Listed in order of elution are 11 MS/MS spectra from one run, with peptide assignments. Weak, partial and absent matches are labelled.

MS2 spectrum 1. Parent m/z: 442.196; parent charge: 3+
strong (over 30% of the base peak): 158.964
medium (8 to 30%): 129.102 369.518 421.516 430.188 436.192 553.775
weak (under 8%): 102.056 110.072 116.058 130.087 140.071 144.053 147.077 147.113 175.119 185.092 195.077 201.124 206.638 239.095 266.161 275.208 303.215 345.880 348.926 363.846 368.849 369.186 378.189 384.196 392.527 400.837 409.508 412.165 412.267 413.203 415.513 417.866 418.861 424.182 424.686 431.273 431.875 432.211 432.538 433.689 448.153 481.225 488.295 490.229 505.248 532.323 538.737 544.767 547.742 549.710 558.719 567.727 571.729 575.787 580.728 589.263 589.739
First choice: ETDITEADHKK plus a calcium ion in place of two protons (+37.947 Da), site not determined
Conf.: 90%
Labelled peaks: {"prec-H2O³⁺": 436.19, "y1-H2O": 129.10, "y1": 147.11, "y1-NH3": 130.09, "b10-H2O²⁺": 580.73, "y9-H2O²⁺": 538.74, "a1": 102.06, "H immonium": 110.07, "y3": 412.27, "y7-H2O²⁺": 424.69, "y9²⁺": 547.74, "b10²⁺": 589.74, "y8²⁺": 490.23, "y7²⁺": 433.69, "y8-H2O²⁺": 481.23, "y2": 275.21, "y3²⁺": 206.64, "y10-H2O²⁺": 589.26}

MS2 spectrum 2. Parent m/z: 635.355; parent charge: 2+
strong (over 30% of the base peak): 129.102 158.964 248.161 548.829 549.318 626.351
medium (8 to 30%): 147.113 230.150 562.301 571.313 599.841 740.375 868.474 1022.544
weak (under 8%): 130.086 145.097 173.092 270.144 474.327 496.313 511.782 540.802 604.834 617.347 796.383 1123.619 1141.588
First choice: ATTKKEDIITK with a sodium ion in place of a proton (+21.982 Da) (unlocalised)
Conf.: 90%
Labelled peaks: {"prec-H2O²⁺": 626.35, "y1-H2O": 129.10, "y2": 248.16, "y9²⁺": 549.32, "y1": 147.11, "y7": 868.47, "b9": 1022.54, "y6": 740.38, "b10²⁺": 562.30, "y10²⁺": 599.84, "y2-H2O": 230.15, "b7": 796.38, "b9²⁺": 511.78, "a2": 145.10, "b10": 1123.62, "y9-NH3²⁺": 540.80, "y1-NH3": 130.09, "y4": 474.33, "b2": 173.09}

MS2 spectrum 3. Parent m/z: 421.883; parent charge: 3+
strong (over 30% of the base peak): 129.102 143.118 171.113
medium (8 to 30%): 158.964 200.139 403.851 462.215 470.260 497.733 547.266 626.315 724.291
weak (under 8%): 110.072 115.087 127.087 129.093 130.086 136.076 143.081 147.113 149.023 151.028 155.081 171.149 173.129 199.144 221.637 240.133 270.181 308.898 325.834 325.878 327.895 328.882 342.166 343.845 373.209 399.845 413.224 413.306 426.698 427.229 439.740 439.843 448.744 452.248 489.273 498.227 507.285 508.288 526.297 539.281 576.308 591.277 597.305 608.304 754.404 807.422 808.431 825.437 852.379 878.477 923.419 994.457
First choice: AVVAAKSS[Phospho]PPEK
Conf.: 85%
Could also be: AVVAAKS[Phospho]SPPEK 10%
Same sequence; the site is what is uncertain.
Backbone bonds with an ion: 8 of 11
Labelled peaks under the best match: {"a2": 143.12, "b2": 171.11, "y1-H2O": 129.10, "y4": 470.26, "y9²⁺": 497.73, "y10²⁺": 547.27, "y8²⁺": 462.22, "y6-H3PO4": 626.32, "int. AK": 200.14, "y6": 724.29, "y7²⁺": 426.70, "y1": 147.11, "int. VV-CO": 171.15, "y7": 852.38, "y9-H3PO4²⁺": 448.74, "y1-NH3": 130.09, "y8": 923.42, "int. AA-CO": 115.09, "y3": 373.21, "b3": 270.18, "y5-H3PO4": 539.28, "y8-H3PO4": 825.44, "y7-H3PO4": 754.40, "y9": 994.46, "int. VV": 199.14, "int. AA": 143.08, "y8-H3PO4²⁺": 413.22, "y4-H2O": 452.25}

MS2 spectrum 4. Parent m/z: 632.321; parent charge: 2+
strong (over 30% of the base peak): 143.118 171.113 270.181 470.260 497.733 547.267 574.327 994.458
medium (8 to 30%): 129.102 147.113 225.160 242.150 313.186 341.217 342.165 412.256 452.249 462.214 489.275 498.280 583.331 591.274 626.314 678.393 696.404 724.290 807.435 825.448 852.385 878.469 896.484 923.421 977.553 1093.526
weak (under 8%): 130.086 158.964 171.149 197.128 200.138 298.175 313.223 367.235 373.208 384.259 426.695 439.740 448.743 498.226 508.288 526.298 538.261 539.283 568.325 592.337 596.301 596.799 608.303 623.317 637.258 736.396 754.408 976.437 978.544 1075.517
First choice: AVVAAKSS[Phospho]PPEK
Conf.: 98%
Backbone bonds with an ion: 10 of 11
Labelled peaks: {"b2": 171.11, "y4": 470.26, "a2": 143.12, "y10²⁺": 547.27, "b3": 270.18, "y9²⁺": 497.73, "y9": 994.46, "y8": 923.42, "y1-H2O": 129.10, "b4": 341.22, "y6-H3PO4": 626.31, "prec-H3PO4²⁺": 583.33, "y7": 852.39, "y10": 1093.53, "y6": 724.29, "y8²⁺": 462.21, "b8-H3PO4": 696.40, "y9-H3PO4": 896.48, "y8-H3PO4": 825.45, "y10-H3PO4²⁺": 498.28, "int. VAA": 242.15, "y1": 147.11, "y4-H2O": 452.25, "b5": 412.26, "y3": 373.21, "int. AK": 200.14, "a5": 384.26, "y7²⁺": 426.70, "y11²⁺": 596.80, "y9-H3PO4²⁺": 448.74, "y7-H3PO4": 754.41, "a4": 313.22, "y1-NH3": 130.09, "y5-H3PO4": 539.28, "y5": 637.26, "prec-H2O²⁺": 623.32, "y10-H2O²⁺": 538.26, "y10-H2O": 1075.52}

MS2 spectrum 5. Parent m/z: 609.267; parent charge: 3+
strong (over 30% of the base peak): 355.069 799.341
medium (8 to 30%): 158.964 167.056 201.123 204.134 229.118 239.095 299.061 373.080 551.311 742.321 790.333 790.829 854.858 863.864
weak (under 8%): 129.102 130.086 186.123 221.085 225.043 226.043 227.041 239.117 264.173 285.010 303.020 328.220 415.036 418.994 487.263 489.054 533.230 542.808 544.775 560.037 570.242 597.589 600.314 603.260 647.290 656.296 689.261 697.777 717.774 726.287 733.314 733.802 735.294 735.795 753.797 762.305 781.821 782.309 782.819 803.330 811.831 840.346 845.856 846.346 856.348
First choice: VENGDENKQVENVEGK with a calcium ion in place of two protons (+37.947 Da) (unlocalised)
Conf.: 40%
Could also be: other 60%
Labelled peaks: {"y14²⁺": 799.34, "a2": 201.12, "y15²⁺": 863.86, "y14-NH3²⁺": 790.83, "y15-H2O²⁺": 854.86, "y14-H2O²⁺": 790.33, "b2": 229.12, "y13²⁺": 742.32, "y2": 204.13, "y11²⁺": 656.30, "y1-H2O": 129.10, "b14²⁺": 811.83, "y13-H2O²⁺": 733.31, "b12²⁺": 697.78, "y11-H2O²⁺": 647.29, "prec-H2O³⁺": 603.26, "y13-NH3²⁺": 733.80, "b12-NH3²⁺": 689.26, "y2-H2O": 186.12, "b15²⁺": 840.35, "y14³⁺": 533.23, "y1-NH3": 130.09}

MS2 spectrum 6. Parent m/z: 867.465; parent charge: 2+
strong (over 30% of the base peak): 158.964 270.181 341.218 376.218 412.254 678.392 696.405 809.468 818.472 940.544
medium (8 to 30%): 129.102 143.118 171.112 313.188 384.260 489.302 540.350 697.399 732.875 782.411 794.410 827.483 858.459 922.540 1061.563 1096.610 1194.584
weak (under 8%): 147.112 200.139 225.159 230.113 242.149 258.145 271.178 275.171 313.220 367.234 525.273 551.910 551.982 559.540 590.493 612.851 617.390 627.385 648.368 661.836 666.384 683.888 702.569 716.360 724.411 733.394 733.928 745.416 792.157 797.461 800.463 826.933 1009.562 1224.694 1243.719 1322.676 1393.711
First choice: AVVAAKSS[Phospho]PPEKITQK
Conf.: 98%
Backbone bonds with an ion: 11 of 15
Labelled peaks: {"y8": 940.54, "prec-H3PO4²⁺": 818.47, "b8-H3PO4": 696.41, "b4": 341.22, "b3": 270.18, "y3": 376.22, "b5": 412.25, "b2": 171.11, "y1-H2O": 129.10, "prec-H2O²⁺": 858.46, "y4": 489.30, "y8-H2O": 922.54, "y13²⁺": 732.88, "y14²⁺": 782.41, "a2": 143.12, "b15²⁺": 794.41, "y10": 1194.58, "a5": 384.26, "b6": 540.35, "y2": 275.17, "y9-H3PO4": 1009.56, "y12": 1393.71, "int. VAA": 242.15, "b7": 627.39, "y11²⁺": 661.84, "int. AK": 200.14, "y12-H3PO4²⁺": 648.37, "int. AAK": 271.18, "y11": 1322.68, "int. TQ": 230.11, "y2-NH3": 258.15, "y13-H3PO4²⁺": 683.89, "a4": 313.22, "y11-H3PO4²⁺": 612.85, "y11-H3PO4": 1224.69, "b15-H3PO4²⁺": 745.42, "int. PPEKIT": 666.38, "y1": 147.11}

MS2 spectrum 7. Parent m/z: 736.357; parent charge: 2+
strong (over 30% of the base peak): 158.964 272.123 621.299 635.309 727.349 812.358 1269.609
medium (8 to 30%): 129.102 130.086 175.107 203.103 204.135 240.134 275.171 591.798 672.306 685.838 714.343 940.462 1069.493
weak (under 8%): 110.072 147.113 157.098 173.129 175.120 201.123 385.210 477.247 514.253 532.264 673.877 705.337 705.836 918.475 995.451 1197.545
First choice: TTSLEKPSEAMAGK with a sodium ion in place of a proton (+21.982 Da) (unlocalised)
Conf.: 90%
Labelled peaks: {"y8": 812.36, "y12²⁺": 635.31, "prec-H2O²⁺": 727.35, "b3-H2O": 272.12, "y12": 1269.61, "y1-H2O": 129.10, "y9": 940.46, "y10": 1069.49, "y3": 275.17, "y2": 204.14, "b2": 203.10, "a2": 175.11, "y13²⁺": 685.84, "y11²⁺": 591.80, "y1-NH3": 130.09, "b9": 995.45, "b5-H2O": 514.25, "b11": 1197.55, "y1": 147.11, "b5": 532.26, "int. SL-CO": 173.13, "y5": 477.25, "int. SL": 201.12, "b4-H2O": 385.21}

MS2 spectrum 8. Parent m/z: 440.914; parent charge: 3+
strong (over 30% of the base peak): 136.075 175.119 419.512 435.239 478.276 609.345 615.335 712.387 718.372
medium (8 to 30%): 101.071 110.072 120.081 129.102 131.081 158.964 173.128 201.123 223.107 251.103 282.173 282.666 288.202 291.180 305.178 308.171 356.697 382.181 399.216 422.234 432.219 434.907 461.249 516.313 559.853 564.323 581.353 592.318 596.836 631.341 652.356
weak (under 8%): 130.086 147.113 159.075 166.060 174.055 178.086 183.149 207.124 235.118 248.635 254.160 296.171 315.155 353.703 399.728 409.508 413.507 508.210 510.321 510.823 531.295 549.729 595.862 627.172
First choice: QNRPIPHW[Trp->Kynurenin]IR
Conf.: 90%
Backbone bonds with an ion: 7 of 9
Labelled peaks: {"y3": 478.28, "b5": 609.35, "prec-NH3³⁺": 435.24, "y5": 712.39, "y4": 615.34, "y1": 175.12, "b3-NH3": 382.18, "a5": 581.35, "y5²⁺": 356.70, "prec-H2O³⁺": 434.91, "y3-NH3": 461.25, "y4²⁺": 308.17, "b5-NH3": 592.32, "y2": 288.20, "a1": 101.07, "H immonium": 110.07, "y9²⁺": 596.84, "b7²⁺": 422.23, "b5²⁺": 305.18, "int. PH": 235.12, "b5-H2O²⁺": 296.17, "int. PH-CO": 207.12, "b4²⁺": 248.64, "int. RP": 254.16, "b6²⁺": 353.70}

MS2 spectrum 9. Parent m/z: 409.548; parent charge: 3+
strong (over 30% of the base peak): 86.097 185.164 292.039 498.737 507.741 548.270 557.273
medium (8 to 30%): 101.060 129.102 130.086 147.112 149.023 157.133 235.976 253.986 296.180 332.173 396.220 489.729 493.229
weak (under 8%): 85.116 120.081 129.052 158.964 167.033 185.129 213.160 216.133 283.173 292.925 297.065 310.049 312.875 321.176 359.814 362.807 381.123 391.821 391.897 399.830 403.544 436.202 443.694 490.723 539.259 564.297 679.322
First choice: LVALIDKDSSK with a calcium ion in place of two protons (+37.947 Da); the site is not settled
Conf.: 90%
Labelled peaks: {"L/I immonium": 86.10, "a2": 185.16, "y9²⁺": 507.74, "y10²⁺": 557.27, "y9-H2O²⁺": 498.74, "y10-H2O²⁺": 548.27, "b7²⁺": 396.22, "y1-H2O": 129.10, "int. AL-CO": 157.13, "y1": 147.11, "y1-NH3": 130.09, "prec-H2O³⁺": 403.54, "y4": 436.20, "y3": 321.18, "y5": 564.30, "b2": 213.16, "int. AL": 185.13, "y2-H2O": 216.13}

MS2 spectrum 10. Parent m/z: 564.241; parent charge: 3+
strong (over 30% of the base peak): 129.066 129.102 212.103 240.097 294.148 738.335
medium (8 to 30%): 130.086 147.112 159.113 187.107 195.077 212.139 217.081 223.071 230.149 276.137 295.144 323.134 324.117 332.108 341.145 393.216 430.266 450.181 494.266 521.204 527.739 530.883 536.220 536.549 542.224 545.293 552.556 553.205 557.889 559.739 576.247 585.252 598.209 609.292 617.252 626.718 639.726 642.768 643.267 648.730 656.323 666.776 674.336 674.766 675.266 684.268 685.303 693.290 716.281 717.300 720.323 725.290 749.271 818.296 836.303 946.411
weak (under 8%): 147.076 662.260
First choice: EQTDDGVSVEDTVM[Oxidation]K and a sodium ion in place of a proton (+21.982 Da), position not fixed by the fragments
Conf.: 90%
Labelled peaks: {"b2-H2O": 240.10, "y1-H2O": 129.10, "y2": 294.15, "y5": 609.29, "y1": 147.11, "y13-CH4SO²⁺": 685.30, "y2-CH4SO": 230.15, "b3-H2O": 341.15, "y1-NH3": 130.09, "y13²⁺": 717.30, "y4": 494.27, "y5-CH4SO": 545.29, "y4-CH4SO": 430.27, "y12²⁺": 666.78, "y3": 393.22, "y2-H2O": 276.14, "y8": 946.41, "int. TDD": 332.11}

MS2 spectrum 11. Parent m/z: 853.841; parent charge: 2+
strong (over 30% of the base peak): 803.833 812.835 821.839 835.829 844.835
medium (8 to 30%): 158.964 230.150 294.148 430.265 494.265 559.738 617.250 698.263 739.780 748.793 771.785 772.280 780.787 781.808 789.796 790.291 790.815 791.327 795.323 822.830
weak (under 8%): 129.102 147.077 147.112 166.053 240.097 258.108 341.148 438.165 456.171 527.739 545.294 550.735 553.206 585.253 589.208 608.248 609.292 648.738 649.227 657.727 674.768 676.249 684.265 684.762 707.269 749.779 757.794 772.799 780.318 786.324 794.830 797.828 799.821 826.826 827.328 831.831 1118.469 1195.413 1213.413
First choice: EQTDDGVSVEDTVM[Oxidation]K with a calcium ion in place of two protons (+37.947 Da); the site is not settled
Conf.: 90%
Labelled peaks: {"prec-H2O²⁺": 844.84, "prec-CH4SO²⁺": 821.84, "y2": 294.15, "y10²⁺": 559.74, "y4-CH4SO": 430.27, "y4": 494.27, "y11²⁺": 617.25, "y2-CH4SO": 230.15, "b2-H2O": 240.10, "b2": 258.11, "y11-CH4SO²⁺": 585.25, "y1-H2O": 129.10, "b11": 1213.41, "y10": 1118.47, "b3-H2O": 341.15, "y10-H2O²⁺": 550.74, "y5": 609.29, "y11-H2O²⁺": 608.25, "y10-CH4SO²⁺": 527.74, "b5": 589.21, "b4-H2O": 456.17, "y5-CH4SO": 545.29, "b11-H2O": 1195.41, "y1": 147.11, "y12²⁺": 674.77, "y14-H2O²⁺": 780.32}

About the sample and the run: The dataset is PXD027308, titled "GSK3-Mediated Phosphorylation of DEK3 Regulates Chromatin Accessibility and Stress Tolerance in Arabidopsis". In terms of species, the sample is from Arabidopsis thaliana. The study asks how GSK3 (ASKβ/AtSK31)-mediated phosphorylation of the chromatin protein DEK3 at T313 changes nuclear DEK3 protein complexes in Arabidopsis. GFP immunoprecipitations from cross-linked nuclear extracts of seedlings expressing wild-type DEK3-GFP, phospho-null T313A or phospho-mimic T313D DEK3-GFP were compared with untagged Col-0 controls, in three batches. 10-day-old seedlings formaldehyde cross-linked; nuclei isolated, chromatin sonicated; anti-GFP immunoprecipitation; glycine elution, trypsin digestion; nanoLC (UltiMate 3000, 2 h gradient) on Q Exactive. The sample: material: seedling nuclei; time: 10 days old; genotype: DEK3 T313D-GFP (phospho-mimic); treatment: GFP immunoprecipitation; extract: anti-GFP pull-down of cross-linked nuclear extract. Digestion enzyme: trypsin. The fragmentation method was HCD, and the measurements were made on Q Exactive.